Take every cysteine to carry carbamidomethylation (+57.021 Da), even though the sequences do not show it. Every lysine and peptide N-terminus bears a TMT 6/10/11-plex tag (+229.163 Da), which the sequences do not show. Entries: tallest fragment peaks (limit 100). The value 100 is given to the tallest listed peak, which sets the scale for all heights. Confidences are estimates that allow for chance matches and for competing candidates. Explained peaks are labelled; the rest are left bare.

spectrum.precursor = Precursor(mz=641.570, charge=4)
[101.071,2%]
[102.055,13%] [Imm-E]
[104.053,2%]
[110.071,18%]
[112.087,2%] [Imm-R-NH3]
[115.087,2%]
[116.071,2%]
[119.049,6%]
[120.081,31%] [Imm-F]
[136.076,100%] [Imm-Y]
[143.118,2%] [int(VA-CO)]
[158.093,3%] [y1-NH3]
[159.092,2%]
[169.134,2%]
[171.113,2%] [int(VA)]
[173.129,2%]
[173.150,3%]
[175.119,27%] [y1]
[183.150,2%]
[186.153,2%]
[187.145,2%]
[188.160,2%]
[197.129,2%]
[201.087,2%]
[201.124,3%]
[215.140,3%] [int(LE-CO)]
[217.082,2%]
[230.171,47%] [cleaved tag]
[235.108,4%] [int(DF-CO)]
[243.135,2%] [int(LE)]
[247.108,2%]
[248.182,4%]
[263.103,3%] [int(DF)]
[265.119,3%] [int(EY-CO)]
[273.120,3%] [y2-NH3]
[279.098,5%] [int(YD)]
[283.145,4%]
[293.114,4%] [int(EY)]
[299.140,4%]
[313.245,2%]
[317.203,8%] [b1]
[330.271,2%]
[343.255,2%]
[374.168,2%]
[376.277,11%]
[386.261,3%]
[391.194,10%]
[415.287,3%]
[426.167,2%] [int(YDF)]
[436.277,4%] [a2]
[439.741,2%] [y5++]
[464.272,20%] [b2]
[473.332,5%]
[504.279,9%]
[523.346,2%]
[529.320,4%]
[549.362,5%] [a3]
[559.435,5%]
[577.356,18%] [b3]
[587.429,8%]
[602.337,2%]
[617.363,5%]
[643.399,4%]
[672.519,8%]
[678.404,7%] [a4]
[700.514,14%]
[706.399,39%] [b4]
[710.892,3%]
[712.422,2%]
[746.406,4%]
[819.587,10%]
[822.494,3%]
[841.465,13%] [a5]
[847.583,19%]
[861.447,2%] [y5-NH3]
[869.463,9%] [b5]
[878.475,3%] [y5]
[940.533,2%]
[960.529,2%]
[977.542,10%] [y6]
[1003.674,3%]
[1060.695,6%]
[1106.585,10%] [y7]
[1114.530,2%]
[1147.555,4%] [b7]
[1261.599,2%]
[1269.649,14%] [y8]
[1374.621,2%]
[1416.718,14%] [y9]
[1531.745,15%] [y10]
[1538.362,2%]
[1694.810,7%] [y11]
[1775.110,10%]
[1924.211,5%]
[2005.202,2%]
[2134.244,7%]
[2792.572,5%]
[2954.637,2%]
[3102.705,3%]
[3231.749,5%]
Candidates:
1. SFLEYYDFYEVACKDR | near certain
PTMs: only the fixed ones; Elemental formula: C113[13C]8H173N23[15N]2O34S; Calculated monoisotopic mass: 2562.2507 Da; Explained intensity: 63%; Backbone bonds with an ion: 12 of 15; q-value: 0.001; Protein match: Ubiquitin-conjugating enzyme E2 Z (UBE2Z, Q9H832); Protein positions: 274-289; Taxon: Homo sapiens; Neutral mass: 2562.251 Da; Order not fixed by the main ion series: A12-D15

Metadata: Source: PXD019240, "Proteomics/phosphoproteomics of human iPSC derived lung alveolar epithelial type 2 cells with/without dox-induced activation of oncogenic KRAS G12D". Sample: Homo sapiens. The sample: strain: iPSC line with NKX2-1 GFP and SFTPC tdTomato reporters; material: iPSC-derived alveolar epithelial type 2 cells; genotype: doxycycline-inducible KRAS G12D in AAVS1; extract: whole proteome; tmt mix: doxycycline vs vehicle. The peptides come from proteins digested with trypsin. MS/MS acquired on Q Exactive HF-X. Multiply charged fragments may be listed at their singly charged m/z, since the data were charge-deconvoluted.